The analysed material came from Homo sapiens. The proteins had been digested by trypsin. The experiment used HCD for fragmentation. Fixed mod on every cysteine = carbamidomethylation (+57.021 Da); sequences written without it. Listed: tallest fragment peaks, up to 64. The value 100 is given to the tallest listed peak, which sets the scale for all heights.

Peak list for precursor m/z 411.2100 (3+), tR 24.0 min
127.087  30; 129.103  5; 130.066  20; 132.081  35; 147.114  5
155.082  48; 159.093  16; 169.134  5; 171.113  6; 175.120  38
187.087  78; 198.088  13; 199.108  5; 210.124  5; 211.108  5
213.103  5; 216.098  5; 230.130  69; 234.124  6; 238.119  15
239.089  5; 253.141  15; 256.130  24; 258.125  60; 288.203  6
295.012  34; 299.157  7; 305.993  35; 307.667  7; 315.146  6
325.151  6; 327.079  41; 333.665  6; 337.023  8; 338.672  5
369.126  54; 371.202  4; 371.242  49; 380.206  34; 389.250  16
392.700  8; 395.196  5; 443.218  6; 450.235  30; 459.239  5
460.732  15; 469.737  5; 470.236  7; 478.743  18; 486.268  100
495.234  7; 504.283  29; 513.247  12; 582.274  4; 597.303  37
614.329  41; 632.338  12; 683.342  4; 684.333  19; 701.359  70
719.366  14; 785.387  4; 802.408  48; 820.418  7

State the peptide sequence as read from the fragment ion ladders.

The precursor, m/z 411.2100 with charge state 3+, has neutral mass 1230.608 Da.

y series, C-terminal end first, starting from the mass of water plus a proton (19.018):
y1 175.120: +156.102 = R
y2 288.203: +113.083 = L/I
y3 389.250: +101.047 = T
y4 504.283: +115.033 = D
y5 632.338: +128.055 = Q
y6 719.366: +87.028 = S
y7 820.418: +101.052 = T
Gap from the last y ion to MH+: 411.20 = residues not identified by this step

In the b series, reading runs from the N-terminus and begins at a proton (1.007):
b2 258.125: +257.118 = perhaps A + W, or E + K, or E + Q (order unknown)
b3 315.146: +57.021 = G
b5 513.247: +198.101 = perhaps P + T (order unknown)

Across the two ladders, b 315.146 to the complement of y 820.418: 97.06 = P

What the steps support is [gap 257.118]GPTSQDTLR; they leave the rest open. L stands for leucine or isoleucine, which have the same mass.

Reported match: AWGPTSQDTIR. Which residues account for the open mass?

257.118 Da is AW, whose residues add up to 257.116.
Calculated mass 1230.599 Da; observed 1230.608 Da.

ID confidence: 0.90
Ions assigned:
mz,ion
175.120,y1 +R
288.203,y2 +I
389.250,y3 +T
504.283,y4 +D
632.338,y5 +Q
719.366,y6 +S
820.418,y7 +T
459.239,y8++ +P
258.125,b2 +AW
315.146,b3 +G
513.247,b5 +PT
371.242,y3-H2O
486.268,y4-H2O
614.329,y5-H2O
307.667,y5-H2O++
701.359,y6-H2O
802.408,y7-H2O
450.235,y8-H2O++
478.743,y9-H2O++
495.234,b5-H2O
582.274,b6-H2O
230.130,a2
127.087,int GP-CO
155.082,int GP
171.113,int PT-CO
198.088,int SQ-H2O
199.108,int PT
216.098,int SQ
238.119,int GPT-H2O
256.130,int GPT
159.093,immonium W